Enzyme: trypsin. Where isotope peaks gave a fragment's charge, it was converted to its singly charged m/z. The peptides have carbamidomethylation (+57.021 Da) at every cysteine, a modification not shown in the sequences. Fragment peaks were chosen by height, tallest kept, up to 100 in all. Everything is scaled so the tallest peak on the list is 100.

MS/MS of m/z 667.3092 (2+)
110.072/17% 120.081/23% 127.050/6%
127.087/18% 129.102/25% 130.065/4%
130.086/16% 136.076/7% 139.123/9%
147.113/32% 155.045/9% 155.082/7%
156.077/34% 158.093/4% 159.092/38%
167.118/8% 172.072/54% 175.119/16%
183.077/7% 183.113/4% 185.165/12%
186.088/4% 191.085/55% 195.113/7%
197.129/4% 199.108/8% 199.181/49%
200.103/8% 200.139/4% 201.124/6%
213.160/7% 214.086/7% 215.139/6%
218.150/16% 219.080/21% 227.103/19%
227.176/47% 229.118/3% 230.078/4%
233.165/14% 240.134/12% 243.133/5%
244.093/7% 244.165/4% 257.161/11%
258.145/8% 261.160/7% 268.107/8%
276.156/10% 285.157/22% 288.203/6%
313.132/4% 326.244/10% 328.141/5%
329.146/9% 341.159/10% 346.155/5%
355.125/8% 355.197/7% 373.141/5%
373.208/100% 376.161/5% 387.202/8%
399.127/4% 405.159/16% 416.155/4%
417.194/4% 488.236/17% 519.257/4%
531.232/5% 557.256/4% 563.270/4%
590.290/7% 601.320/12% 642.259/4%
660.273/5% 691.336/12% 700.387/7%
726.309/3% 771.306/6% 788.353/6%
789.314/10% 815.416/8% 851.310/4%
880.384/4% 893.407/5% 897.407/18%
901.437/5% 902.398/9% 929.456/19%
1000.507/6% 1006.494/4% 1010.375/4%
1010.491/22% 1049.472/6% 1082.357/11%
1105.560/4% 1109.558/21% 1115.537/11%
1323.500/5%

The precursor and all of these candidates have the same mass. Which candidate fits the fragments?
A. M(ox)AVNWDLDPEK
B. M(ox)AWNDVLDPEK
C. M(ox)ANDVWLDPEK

Answer: B

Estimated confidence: 0.99
Annotation:
147.113  y1
276.156  y2
373.208  y3
488.236  y4
601.320  y5
700.387  y6
815.416  y7
929.456  y8
1115.537  y9
219.080  b2
405.159  b3
129.102  y1-H2O
130.086  y1-NH3
258.145  y2-H2O
355.197  y3-H2O
155.082  b2-CH4SO
341.159  b3-CH4SO
897.407  b8-CH4SO
191.085  a2
329.146  internal-NDV
416.155  internal-WND
159.092  W immonium